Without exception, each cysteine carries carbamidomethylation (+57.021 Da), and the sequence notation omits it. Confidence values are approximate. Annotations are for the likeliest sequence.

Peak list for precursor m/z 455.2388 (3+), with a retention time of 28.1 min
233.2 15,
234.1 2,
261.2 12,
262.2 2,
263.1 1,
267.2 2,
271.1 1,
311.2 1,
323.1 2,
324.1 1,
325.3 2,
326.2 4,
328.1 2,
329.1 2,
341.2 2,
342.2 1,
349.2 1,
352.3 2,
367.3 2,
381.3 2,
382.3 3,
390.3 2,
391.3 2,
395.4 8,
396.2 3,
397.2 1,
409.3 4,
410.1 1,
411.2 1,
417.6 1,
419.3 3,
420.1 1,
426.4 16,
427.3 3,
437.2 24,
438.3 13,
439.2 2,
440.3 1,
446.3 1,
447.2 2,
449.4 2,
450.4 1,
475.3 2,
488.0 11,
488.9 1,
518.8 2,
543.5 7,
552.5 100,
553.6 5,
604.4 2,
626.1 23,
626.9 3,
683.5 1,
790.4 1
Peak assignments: 352.3: y5(2+), 488.0: y8(2+) +ALS, 552.5: y9(2+) +E, 626.1: y10(2+) +F, 261.2: b2 +LF, 233.2: a2, 449.4: precursor-18(3+)
ID: LFEALSVEYHR (99%)
Modifications: none
Molecular formula: C63H94N16O18
Precursor neutral mass: 1362.695 Da
Residues whose order the peaks leave open: A4-S6, V7-R11

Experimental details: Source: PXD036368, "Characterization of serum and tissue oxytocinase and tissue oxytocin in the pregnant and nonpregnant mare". Organism of origin: Equus caballus. Peptides were generated by digestion with trypsin. Data acquired on Orbitrap Fusion. The fragment scans are low resolution (about ±0.5 m/z).